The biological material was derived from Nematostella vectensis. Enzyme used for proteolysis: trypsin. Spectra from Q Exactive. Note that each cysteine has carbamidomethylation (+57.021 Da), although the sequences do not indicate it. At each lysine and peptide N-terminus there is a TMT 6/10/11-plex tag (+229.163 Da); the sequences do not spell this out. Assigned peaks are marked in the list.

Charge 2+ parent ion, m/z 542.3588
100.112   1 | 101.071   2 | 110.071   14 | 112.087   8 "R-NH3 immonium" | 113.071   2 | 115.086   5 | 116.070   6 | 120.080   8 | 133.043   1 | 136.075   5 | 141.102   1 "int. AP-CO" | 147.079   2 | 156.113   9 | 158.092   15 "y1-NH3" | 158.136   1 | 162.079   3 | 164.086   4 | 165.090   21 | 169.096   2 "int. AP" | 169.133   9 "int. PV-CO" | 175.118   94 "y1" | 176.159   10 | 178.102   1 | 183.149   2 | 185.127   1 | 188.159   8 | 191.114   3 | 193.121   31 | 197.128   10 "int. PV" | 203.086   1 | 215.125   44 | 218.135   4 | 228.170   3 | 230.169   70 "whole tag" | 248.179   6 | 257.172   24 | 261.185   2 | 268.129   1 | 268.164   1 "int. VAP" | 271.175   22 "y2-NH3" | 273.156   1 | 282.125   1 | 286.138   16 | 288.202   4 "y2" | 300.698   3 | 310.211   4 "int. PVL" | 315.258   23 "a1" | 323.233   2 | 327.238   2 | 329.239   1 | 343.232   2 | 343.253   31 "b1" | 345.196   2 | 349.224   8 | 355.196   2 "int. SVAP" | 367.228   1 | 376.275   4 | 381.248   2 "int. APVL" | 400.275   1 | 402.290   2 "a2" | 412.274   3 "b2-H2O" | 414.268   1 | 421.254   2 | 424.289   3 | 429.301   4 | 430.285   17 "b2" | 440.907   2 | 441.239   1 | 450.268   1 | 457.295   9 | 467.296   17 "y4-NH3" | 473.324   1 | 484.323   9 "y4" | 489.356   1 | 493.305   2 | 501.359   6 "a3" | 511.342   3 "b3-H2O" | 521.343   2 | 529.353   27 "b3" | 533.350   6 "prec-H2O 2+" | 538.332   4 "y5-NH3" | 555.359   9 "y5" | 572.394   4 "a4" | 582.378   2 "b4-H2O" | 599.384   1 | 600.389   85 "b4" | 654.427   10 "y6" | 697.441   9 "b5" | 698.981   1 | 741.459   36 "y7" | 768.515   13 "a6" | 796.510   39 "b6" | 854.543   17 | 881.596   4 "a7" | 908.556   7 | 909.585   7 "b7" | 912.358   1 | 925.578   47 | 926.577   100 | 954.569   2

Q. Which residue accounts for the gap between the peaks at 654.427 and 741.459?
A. A difference of 87.032 is observed; it matches serine (S), residue mass 87.032.

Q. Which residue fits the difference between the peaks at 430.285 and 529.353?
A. That is a gap of 99.068, so it matches valine (V) (residue mass 99.068).

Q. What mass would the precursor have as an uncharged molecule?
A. Computed: 1082.703 Da. Method: (m/z − 1.00728) × 2.

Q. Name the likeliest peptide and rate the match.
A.
  LSVAPVLR - 99%